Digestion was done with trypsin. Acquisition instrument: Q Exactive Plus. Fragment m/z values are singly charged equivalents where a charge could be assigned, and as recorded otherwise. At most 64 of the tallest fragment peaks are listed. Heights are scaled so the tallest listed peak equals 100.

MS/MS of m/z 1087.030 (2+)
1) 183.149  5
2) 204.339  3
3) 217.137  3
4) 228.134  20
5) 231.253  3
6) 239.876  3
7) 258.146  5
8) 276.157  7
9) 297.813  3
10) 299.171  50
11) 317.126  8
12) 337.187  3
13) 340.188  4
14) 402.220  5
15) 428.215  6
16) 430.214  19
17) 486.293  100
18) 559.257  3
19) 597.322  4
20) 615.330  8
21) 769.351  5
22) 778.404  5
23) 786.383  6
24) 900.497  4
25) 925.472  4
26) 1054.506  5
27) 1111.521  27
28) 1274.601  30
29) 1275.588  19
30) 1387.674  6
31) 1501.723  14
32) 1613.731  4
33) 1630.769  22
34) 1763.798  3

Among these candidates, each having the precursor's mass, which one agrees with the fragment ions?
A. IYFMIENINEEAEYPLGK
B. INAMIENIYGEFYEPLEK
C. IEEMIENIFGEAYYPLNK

(B)
A count of matched b and y ions gives 0 for A, 15 for B and 1 for C.

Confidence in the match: 99%
Peak identities: 276.157 y2 | 486.293 y4 | 615.330 y5 | 778.404 y6 | 925.472 y7 | 1054.506 y8 | 1111.521 y9 | 1274.601 y10 | 1387.674 y11 | 1501.723 y12 | 1630.769 y13 | 228.134 b2 | 299.171 b3 | 430.214 b4 | 786.383 b7 | 258.146 y2-18 | 597.322 y5-18 | 1613.731 y13-17 | 769.351 b7-17 | 402.220 a4 | 317.126 internal-NAM | 340.188 internal-EPL